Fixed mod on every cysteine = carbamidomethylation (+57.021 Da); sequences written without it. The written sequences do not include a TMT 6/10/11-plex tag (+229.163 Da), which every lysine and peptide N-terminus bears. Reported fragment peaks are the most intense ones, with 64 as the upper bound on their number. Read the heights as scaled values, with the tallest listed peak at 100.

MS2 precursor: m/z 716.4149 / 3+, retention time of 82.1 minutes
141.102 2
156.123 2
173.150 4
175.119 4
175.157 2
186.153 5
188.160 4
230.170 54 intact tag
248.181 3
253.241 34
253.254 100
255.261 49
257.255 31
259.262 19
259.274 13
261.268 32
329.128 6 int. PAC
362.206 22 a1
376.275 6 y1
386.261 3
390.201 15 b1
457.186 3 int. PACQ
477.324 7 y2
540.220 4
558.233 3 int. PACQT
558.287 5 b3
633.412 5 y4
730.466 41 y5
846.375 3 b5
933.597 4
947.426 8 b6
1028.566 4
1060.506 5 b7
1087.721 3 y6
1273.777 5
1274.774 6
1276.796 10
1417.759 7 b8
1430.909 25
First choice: CPACQTIKPGVTK [very strong]
Modifications: only the fixed ones | Matched intensity: 35% | Backbone bonds with an ion: 9 of 12 | From protein: Nuclear pore complex protein Nup153 (MGAL_10B086881, A0A8B6H8V2) | Neutral mass: 2146.223 Da | Residues the ladder does not order: P2-A3, C4-Q5, G10-V11

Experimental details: Sampled organism(s): Mytilus galloprovincialis. Recorded for this sample: material: oocytes; multiplexed conditions: seawater control, DMSO 1.5 M, ethylene glycol 1.5 M, each cryoprotectant with flash freezing or monitored slow freezing; fraction: 7. Cleavage enzyme: trypsin. Data acquired on LTQ Orbitrap Elite.